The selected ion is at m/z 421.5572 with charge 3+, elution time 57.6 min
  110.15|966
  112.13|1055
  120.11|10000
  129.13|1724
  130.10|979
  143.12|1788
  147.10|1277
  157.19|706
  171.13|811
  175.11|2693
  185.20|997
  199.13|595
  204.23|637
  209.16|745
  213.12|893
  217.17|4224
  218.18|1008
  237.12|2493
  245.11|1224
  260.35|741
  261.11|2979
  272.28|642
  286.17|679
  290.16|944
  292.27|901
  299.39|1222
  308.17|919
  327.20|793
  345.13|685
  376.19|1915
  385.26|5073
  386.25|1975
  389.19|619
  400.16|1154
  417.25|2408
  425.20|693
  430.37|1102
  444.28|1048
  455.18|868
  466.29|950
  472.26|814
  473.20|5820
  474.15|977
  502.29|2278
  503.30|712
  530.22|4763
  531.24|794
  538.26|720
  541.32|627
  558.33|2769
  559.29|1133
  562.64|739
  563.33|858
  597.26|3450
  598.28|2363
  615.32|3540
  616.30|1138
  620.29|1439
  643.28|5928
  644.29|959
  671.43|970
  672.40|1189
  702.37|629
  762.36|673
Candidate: REMLLFPDGGK (high)
Modified residues: none; Calculated monoisotopic mass: 1261.6489 Da; Precursor error: +0.7 ppm; Explained intensity: 44%; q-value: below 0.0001; Precursor neutral mass: 1261.650 Da
Fragment matches: {"imm. F": 120.11, "b5": 643.28, "y5": 473.20, "b4 or b9^2": 530.22, "y3": 261.11, "y5^2": 237.12, "b3": 417.25, "y4": 376.19, "a1 or y1-H2O": 129.13, "y6": 620.29, "y1": 147.10, "b3-NH3": 400.16, "b7^2": 444.28, "y5+i": 474.15, "b5+i": 644.29, "b3^2": 209.16, "b2": 286.17, "y2": 204.23, "a3": 389.19}

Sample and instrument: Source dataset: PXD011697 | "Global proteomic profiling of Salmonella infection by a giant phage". Sample from Salmonella phage SPN3US. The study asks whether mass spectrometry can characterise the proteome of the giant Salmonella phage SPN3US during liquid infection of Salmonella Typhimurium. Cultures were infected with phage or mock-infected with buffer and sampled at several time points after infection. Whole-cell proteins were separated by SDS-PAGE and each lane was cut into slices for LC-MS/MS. Sample details: material: cells; medium: M9CA medium with glucose. Digestion of the proteins employed trypsin. Instrument for these spectra: Orbitrap Fusion Lumos. Low-resolution MS/MS; allow 0.5 m/z on fragment masses.